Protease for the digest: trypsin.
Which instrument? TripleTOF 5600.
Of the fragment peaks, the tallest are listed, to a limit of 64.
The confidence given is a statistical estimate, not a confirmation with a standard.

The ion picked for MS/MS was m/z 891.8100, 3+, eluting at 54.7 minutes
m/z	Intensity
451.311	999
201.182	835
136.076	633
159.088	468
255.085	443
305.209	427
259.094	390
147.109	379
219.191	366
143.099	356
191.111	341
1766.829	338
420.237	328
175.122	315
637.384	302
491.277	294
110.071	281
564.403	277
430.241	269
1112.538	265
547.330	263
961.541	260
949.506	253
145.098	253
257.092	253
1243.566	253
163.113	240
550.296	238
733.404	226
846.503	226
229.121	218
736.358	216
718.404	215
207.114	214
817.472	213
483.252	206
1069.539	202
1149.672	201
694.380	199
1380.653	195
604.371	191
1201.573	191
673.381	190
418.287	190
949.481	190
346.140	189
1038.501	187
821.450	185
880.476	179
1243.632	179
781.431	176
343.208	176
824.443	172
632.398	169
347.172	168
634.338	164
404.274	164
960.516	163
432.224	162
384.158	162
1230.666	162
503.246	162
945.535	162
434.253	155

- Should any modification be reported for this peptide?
  Yes, list an iTRAQ 8-plex tag on the N-terminus and an iTRAQ 8-plex tag on K18.

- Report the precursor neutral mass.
  The m/z less the proton mass (1.00728), all multiplied by 3, is 2672.408 Da.

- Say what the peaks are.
  110.071	immonium H
136.076	immonium Y
451.311	y1
491.277	b2
547.330	y7^2+
564.403	y2
673.381	b4-H2O
781.431	y11^2+
949.481	b6
1112.538	b7
1243.566	b8
1380.653	b9
1766.829	b13

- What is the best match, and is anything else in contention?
  [+304.2054]-ADVTEEYMHSIADLMVLK[+304.2054] (very high)

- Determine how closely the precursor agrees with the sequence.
  The calculated m/z equals 891.8078; accordingly, the error equals +2.5 ppm.

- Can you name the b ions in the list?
  b2, b6, b7, b8, b9 and b13.